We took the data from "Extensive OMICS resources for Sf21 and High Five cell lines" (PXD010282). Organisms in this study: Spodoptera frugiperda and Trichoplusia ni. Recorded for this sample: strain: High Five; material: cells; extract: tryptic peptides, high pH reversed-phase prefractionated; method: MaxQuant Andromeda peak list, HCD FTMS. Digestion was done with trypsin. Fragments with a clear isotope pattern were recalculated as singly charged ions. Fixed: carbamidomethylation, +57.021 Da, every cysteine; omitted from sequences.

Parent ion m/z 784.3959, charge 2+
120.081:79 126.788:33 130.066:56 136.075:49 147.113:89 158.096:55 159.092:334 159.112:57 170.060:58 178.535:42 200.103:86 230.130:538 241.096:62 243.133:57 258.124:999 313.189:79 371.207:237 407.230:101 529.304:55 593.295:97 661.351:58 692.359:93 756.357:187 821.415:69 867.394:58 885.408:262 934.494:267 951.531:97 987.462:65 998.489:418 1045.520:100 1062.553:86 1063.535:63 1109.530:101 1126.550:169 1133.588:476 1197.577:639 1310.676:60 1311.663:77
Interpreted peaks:
mz,ion
147.113,y1
407.230,y3
593.295,y5
756.357,y6
885.408,y7
998.489,y8
1126.550,y9
1197.577,y10
1310.676,y11
258.124,b2
371.207,b3
692.359,y6-64
867.394,y7-18
1109.530,y9-17
1133.588,y10-64
230.130,a2
200.103,int AQ
243.133,int IE
313.189,int IAQ
136.075,imm. Y
159.092,imm. W
Candidate: WAIAQIEYADM(ox)LK
Match probability: 99%
Chemical formula: C72H110N16O21S
Monoisotopic mass: 1566.7752 Da
Stretches of unproven order: W1-A2, A9-D10, M11-L12